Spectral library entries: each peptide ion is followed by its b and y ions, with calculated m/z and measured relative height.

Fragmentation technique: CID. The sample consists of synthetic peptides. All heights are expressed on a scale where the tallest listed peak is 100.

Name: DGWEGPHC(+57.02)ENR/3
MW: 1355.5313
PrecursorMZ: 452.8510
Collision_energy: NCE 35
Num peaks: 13
173.056 3 b2
289.162 1 y2
358.151 2 y5++
359.135 18 b3
390.159 4 b7++
406.677 14 y6++
435.188 100 y7++
470.174 8 b8++
488.178 6 b4
499.709 75 y8++
578.235 2 y4
592.749 42 y9++
621.259 4 y10++

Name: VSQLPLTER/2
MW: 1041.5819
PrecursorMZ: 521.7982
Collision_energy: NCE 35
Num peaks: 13
187.108 2 b2
304.162 3 y2
308.177 9 y5++
315.166 19 b3
405.209 5 y3
428.250 77 b4
472.264 14 y8++
615.346 100 y5
638.387 2 b6
728.430 32 y6
739.435 1 b7
856.489 9 y7
943.521 3 y8

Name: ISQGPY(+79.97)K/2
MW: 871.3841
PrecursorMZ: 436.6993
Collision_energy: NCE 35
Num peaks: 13
147.113 7 y1
201.123 39 b2
272.612 11 y4++
329.182 25 b3
336.641 52 y5++
380.157 20 y6++
386.203 17 b4
390.142 11 y2
487.195 28 y3
544.217 100 y4
672.275 17 y5
726.286 6 b6
759.307 48 y6

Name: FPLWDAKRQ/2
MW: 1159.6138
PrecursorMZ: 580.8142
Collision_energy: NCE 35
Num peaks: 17
245.128 9 b2
303.178 6 y2
358.213 7 b3
402.212 6 y6++
431.272 4 y3
458.754 26 y7++
502.310 23 y4
507.780 100 b8++
544.292 9 b4
617.337 29 y5
659.319 10 b5
730.356 2 b6
803.416 42 y6
858.451 6 b7
916.500 23 y7
1013.553 4 y8
1014.552 6 b8

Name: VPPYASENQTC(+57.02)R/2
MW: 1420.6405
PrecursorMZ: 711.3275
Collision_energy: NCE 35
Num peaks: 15
436.197 2 y3
457.245 2 b4
528.282 5 b5
564.256 1 y4
564.741 2 y9++
613.267 30 y10++
615.314 2 b6
661.793 100 y11++
678.299 4 y5
744.356 1 b7
807.341 3 y6
894.373 7 y7
965.411 7 y8
1128.474 3 y9
1225.527 35 y10

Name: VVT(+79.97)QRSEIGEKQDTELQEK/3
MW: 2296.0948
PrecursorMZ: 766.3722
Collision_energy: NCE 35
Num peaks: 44
259.153 10 y4++
276.155 11 y2
323.674 6 y5++
332.663 4 b5++
374.198 3 y6++
380.158 10 b3
404.214 10 y3
431.711 3 y7++
440.700 8 b7++
495.741 8 y8++
497.242 4 b8++
508.217 9 b4
517.298 22 y4
559.788 32 y9++
590.274 8 b10++
624.309 2 y10++
646.341 10 y5
652.820 41 y11++
654.321 7 b11++
664.318 17 b5
709.362 100 y12++
718.351 49 b12++
747.388 37 y6
751.350 7 b6
773.883 4 y13++
775.864 4 b13++
817.399 20 y14++
826.388 5 b14++
862.415 33 y7
880.392 14 b7
890.909 13 b15++
895.450 40 y15++
947.451 5 b16++
959.479 43 y16++
990.474 48 y8
993.477 15 b8
1011.481 18 b17++
1050.498 8 b9
1099.521 6 y18++
1118.569 7 y9
1179.541 11 b10
1247.611 2 y10
1304.633 5 y11
1307.635 3 b11